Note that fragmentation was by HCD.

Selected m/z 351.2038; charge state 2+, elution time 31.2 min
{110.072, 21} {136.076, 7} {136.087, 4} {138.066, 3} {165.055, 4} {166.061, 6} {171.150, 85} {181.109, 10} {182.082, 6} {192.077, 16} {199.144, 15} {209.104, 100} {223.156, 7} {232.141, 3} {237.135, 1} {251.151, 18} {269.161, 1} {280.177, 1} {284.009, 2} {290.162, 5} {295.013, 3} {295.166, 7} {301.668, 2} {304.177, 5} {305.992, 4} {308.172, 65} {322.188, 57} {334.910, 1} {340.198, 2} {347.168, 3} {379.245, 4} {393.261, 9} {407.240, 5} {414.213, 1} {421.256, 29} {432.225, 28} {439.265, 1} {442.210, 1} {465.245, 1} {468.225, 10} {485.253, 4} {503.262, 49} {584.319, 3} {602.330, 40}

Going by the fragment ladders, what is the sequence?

The uncharged mass of the precursor at m/z 351.2038 (2+) is 700.393 Da.

From a start of water plus a proton (19.018), the y ions read from the C-terminal end:
y1 182.082: +163.064 = Y
y2 295.166: +113.084 = L/I
y3 432.225: +137.059 = H
y4 503.262: +71.037 = A
y5 602.330: +99.068 = V
Remaining mass between the last y ion and MH+: 99.07 = V

b series, read from the N-terminus, beginning at a proton (1.007):
b2 199.144: +198.137 = maybe V + V
b4 407.240: +208.096 = a mass that would fit A + H
Mass difference, last b ion to MH+ minus H2O: 276.15 = a mass that would fit L/I + Y

Result: VVAHLY, 700.391 Da (calculated). The masses do not tell L from I, so that choice is not read from the ladders.

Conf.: 99%
Fragment matches: 110.072 imm(H) | 136.076 imm(Y) | 171.150 a2 | 181.109 AH-28 internal | 182.082 y1 | 199.144 b2 | 209.104 AH internal | 223.156 HL-28 internal | 251.151 HL internal | 295.166 y2 | 301.668 y5^2 | 308.172 VAH internal | 322.188 AHL internal | 379.245 a4 | 407.240 b4 | 414.213 y3-18 | 421.256 VAHL internal | 432.225 y3 | 485.253 y4-18 | 503.262 y4 | 602.330 y5